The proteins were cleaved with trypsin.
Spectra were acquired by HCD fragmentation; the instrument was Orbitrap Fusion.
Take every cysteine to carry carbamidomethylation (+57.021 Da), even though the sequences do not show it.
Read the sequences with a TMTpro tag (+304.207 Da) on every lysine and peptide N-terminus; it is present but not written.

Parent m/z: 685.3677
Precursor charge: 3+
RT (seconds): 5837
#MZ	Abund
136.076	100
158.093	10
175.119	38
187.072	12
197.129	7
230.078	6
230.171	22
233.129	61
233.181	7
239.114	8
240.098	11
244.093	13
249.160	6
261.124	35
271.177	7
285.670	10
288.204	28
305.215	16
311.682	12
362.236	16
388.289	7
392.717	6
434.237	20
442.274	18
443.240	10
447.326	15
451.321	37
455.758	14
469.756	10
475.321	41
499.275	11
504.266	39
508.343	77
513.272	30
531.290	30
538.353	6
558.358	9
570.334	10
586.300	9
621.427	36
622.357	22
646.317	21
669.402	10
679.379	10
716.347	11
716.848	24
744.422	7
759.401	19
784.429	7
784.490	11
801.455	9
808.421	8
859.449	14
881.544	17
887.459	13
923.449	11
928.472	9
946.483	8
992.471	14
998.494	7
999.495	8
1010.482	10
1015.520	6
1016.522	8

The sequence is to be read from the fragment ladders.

The 3+ precursor ion, m/z 685.3677, has neutral mass 2053.081 Da.

y ladder, starting at 19.018 for water plus a proton, read from the C-terminus:
y1 451.321: +432.303 = K(+304.21)
y2 508.343: +57.022 = G
y3 621.427: +113.084 = L/I
y4 784.490: +163.063 = Y
y5 881.544: +97.054 = P
Delta (MH+ - last y): 1172.54 = a gap that this step does not resolve

b ladder, starting at 1.007 for a proton, read from the N-terminus:
b1 362.236: +361.229 = G with the terminal +304.21
b2 475.321: +113.085 = L/I
b3 622.357: +147.036 = M(+15.99)
b4 679.379: +57.022 = G
b5 808.421: +129.042 = E
b6 923.449: +115.028 = D
b7 1010.482: +87.033 = S

Between the cleavages of b 1010.482 and y 881.544, by the precursor mass: 163.07 = Y

Record: peptide GIM(+15.99)GEDSYPYIGK, matched; mass 2053.069 Da, calculated. Caveat: nothing in these steps tells L from I.

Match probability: 99%
What each peak is:
136.076: imm(Y)
305.215: whole tag
362.236: b1
447.326: a2
451.321: y1
475.321: b2
508.343: y2
558.358: b3-CH4SO
621.427: y3
622.357: b3
679.379: b4
744.422: b5-CH4SO
784.490: y4
808.421: b5
859.449: b6-CH4SO
881.544: y5
923.449: b6
946.483: b7-CH4SO
992.471: b7-H2O
1010.482: b7